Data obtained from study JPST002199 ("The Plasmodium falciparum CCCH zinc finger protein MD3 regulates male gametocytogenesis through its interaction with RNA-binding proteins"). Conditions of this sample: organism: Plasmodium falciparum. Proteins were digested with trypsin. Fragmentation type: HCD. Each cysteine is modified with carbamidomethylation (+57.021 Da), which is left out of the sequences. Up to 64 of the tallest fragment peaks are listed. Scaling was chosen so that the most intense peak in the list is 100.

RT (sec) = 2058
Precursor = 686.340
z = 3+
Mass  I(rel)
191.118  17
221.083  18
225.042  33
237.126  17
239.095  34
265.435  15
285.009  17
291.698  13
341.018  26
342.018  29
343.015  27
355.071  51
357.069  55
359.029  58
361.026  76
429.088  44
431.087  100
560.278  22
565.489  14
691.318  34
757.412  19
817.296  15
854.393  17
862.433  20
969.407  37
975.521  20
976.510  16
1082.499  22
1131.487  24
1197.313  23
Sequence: AFKPTTESLIDYMNNANK (90%)
Mods: none
Chemical formula: C90H141N23O30S
Theoretical neutral mass: 2055.9935 Da
Explained intensity: 21%
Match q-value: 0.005
Matched peaks:
mz,ion
969.407,y(8)
691.318,y(6)
1082.499,y(9)
560.278,y(5)
862.433,b(8)
975.521,b(9)
854.393,y(7)
191.118,a(2)